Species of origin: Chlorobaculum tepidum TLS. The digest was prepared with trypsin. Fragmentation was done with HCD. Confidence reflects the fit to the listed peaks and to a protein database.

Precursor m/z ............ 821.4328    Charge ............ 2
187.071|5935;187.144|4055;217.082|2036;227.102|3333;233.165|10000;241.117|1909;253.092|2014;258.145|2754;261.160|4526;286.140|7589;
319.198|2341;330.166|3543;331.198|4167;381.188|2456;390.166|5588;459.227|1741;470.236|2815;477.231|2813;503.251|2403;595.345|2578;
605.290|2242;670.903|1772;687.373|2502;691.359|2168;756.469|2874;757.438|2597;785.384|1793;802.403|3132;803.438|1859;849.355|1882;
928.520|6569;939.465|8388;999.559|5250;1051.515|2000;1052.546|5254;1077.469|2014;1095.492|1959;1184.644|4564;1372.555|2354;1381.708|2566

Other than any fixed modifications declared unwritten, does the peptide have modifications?
No, none to report.

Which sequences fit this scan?
FISELIHDKNNPSK - 0.99

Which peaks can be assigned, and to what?
233.165  a2+
261.160  b2+
330.166  internal ISE
331.198  y3+
381.188  internal HDK
459.227  b4-H2O+
470.236  y8++
477.231  b4+
687.373  y6+
691.359  y12++
785.384  y7-NH3+
802.403  y7+
939.465  y8+
1052.546  y9+
1381.708  y12+

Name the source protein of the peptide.
Adenylylsulfate reductase, alpha subunit (apsA, Q8KE27), residues 191 to 204.

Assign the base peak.
Assignment for m/z 233.165: a2+, i.e. the first 2 residues (FI), charge 1+, minus CO.